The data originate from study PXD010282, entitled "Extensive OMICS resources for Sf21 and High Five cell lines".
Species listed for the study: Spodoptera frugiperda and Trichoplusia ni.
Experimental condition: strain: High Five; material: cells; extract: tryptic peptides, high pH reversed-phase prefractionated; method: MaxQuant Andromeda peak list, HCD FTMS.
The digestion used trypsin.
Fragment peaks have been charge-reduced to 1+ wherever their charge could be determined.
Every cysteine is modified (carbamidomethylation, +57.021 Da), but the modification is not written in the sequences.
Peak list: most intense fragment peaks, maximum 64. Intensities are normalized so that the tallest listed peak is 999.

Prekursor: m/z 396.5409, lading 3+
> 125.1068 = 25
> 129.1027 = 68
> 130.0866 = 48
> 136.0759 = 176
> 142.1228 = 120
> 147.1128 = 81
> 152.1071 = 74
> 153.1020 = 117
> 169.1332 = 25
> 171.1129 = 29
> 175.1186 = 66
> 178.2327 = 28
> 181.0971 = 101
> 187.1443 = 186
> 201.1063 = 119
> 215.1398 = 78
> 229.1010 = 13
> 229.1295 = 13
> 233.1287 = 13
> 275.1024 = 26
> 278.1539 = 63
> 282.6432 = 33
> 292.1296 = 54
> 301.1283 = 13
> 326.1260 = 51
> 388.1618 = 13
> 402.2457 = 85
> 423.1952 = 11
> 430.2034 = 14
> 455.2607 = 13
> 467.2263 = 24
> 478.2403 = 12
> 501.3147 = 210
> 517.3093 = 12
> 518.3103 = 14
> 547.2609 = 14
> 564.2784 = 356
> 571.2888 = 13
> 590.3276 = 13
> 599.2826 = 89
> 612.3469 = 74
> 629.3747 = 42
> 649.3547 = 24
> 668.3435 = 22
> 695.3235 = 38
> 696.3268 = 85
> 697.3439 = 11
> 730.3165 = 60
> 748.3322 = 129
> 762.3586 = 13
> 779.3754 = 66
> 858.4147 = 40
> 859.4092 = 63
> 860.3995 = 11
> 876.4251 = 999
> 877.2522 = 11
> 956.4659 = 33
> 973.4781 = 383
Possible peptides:
1. LTPPSREEMK, very strong
Error: -0.6 ppm | Share of listed intensity explained: 47% | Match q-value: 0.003 | Measured neutral mass: 1186.601 Da
Ions assigned: 129.1027 = y1-H2O; 130.0866 = y1-NH3; 147.1128 = y1; 187.1443 = a2; 215.1398 = b2; 278.1539 = y2; 430.2034 = y7-NH3 2+; 478.2403 = y8-H2O 2+; 599.2826 = internal PSREE; 730.3165 = internal PSREEM; 779.3754 = y6; 858.4147 = y7-H2O; 876.4251 = y7; 973.4781 = y8